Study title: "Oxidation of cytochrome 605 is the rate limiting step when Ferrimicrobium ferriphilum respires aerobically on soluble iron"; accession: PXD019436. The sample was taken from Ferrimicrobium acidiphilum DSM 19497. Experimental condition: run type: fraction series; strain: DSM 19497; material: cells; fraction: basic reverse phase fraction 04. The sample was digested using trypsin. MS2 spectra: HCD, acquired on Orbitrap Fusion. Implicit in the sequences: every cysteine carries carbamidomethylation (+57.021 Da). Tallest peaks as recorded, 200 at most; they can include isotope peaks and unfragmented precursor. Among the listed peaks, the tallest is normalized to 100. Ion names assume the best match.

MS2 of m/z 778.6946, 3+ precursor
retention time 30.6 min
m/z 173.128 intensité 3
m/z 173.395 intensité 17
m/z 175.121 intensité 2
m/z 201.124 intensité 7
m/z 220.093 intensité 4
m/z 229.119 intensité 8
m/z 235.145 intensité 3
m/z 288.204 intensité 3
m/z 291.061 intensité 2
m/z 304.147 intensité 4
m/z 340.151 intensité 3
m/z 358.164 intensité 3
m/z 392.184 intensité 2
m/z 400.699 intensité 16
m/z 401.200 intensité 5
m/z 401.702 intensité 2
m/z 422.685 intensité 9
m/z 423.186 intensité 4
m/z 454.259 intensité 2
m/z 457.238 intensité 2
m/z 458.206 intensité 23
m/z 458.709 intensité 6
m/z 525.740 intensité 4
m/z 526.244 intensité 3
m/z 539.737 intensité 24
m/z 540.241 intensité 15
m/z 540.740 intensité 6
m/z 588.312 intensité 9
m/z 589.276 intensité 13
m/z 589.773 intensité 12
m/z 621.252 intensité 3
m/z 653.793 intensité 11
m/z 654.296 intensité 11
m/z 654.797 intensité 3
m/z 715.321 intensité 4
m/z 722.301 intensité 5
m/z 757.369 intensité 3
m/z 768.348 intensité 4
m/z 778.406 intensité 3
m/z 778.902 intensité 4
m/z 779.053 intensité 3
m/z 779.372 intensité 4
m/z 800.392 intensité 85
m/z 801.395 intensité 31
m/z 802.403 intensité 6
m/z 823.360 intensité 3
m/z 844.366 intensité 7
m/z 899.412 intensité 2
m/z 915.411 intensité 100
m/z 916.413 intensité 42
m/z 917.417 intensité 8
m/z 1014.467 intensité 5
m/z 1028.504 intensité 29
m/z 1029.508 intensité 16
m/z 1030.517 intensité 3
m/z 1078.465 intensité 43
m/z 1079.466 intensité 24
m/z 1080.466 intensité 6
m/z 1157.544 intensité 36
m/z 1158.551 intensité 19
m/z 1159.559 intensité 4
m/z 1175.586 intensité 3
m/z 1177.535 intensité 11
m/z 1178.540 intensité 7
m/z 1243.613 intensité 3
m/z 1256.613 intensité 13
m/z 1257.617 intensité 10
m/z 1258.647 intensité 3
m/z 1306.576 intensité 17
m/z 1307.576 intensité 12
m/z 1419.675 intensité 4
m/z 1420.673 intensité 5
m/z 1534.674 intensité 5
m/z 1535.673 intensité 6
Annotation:
175.121: y1
288.204: y2
588.312: y5
800.392: y7
400.699: y7++
1028.504: y9
1157.544: y10
1256.613: y11
304.147: b2
715.321: b7
358.164: b7++
844.366: b8
422.685: b8++
915.411: b9
458.206: b9++
1078.465: b10
539.737: b10++
1177.535: b11
589.276: b11++
1306.576: b12
653.793: b12++
1419.675: b13
1534.674: b14
457.238: y4-NH3
392.184: y7-NH3++
1014.467: b10-CH4SO
757.369: precursor-CH4SO+++
201.124: internal VE-CO
229.119: internal VE
401.200: y7++ iso1
401.702: y7++ iso2
423.186: b8++ iso1
458.709: b9++ iso1
540.241: b10++ iso1
540.740: b10++ iso2
589.773: b11++ iso1
654.296: b12++ iso1
654.797: b12++ iso2
801.395: y7 iso1
802.403: y7 iso2
916.413: b9 iso1
917.417: b9 iso2
1029.508: y9 iso1
1030.517: y9 iso2
1079.466: b10 iso1
1080.466: b10 iso2
1158.551: y10 iso1
1159.559: y10 iso2
1178.540: b11 iso1
1257.617: y11 iso1
1307.576: b12 iso1
1420.673: b13 iso1
1535.673: b14 iso1
Top candidate: RM[Oxidation]PGAADEAYVEIDPDNGEIR
Estimated confidence: 99%
Other contenders: nothing close
Formula: C97H152N28O37S; Calculated monoisotopic mass: 2333.0594 Da; Explained intensity: 91%; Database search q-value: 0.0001; Source protein: Transcription termination/antitermination protein NusA (nusA, A0A0D8FWS4); Location: 40-60; Protein's organism: Ferrimicrobium acidiphilum; Neutral mass: 2333.062 Da; Order not shown by the fragments: R1-M2, P3-D7, P15-D16, N17-E19